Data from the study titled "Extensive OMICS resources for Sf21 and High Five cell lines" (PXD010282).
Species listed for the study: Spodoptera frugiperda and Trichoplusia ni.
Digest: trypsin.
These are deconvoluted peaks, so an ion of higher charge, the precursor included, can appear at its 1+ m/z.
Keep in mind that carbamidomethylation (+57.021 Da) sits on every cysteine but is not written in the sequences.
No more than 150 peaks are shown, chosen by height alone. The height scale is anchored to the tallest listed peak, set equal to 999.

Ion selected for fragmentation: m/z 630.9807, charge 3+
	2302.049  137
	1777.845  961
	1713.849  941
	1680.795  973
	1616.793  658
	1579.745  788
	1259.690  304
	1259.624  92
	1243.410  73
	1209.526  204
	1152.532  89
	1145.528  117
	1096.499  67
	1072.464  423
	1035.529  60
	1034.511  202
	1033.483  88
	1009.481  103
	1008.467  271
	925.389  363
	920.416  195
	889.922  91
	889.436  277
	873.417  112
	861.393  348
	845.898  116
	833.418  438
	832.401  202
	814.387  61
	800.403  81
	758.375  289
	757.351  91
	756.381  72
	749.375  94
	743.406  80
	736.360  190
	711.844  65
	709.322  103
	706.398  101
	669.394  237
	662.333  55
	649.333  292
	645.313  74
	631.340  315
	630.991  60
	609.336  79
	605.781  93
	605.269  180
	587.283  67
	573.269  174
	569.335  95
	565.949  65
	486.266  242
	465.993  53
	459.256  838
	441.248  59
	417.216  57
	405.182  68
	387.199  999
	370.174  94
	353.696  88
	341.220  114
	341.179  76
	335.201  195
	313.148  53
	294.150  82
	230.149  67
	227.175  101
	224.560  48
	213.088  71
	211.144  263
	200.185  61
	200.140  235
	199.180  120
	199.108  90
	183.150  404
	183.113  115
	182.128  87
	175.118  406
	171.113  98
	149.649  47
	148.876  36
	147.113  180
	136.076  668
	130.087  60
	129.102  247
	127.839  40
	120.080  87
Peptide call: LPTGTVLHFSEGTEQM[Oxidation]K (confidence 0.99)
Mods: oxidation on M16
Chemical formula: C82H131N21O28S
Theoretical neutral mass: 1889.9193 Da
Mass error: +0.5 ppm
Share of listed intensity explained: 46%
Taxon: Trichoplusia ni
Neutral mass: 1889.920 Da
Residues whose order the peaks leave open: G4-V6, S10-E11, G12-Q15
Identified fragments: y15 (1680.80), y16 (1777.85), y16-CH4SO (1713.85), y14 (1579.75), y15-CH4SO (1616.79), y9 (1072.46), a2 (183.15), y8 (925.39), y8-CH4SO (861.39), y16++ (889.44), y9-CH4SO (1008.47), b2 (211.14), y1-H2O (129.10), y10 (1209.53), y10++ (605.27), y1 (147.11), y10-CH4SO++ (573.27), y10-CH4SO (1145.53), y6 (709.32), b6 (569.34), immonium F (120.08), y2 (294.15), y3-NH3 (405.18), y2-CH4SO (230.15), y1-NH3 (130.09)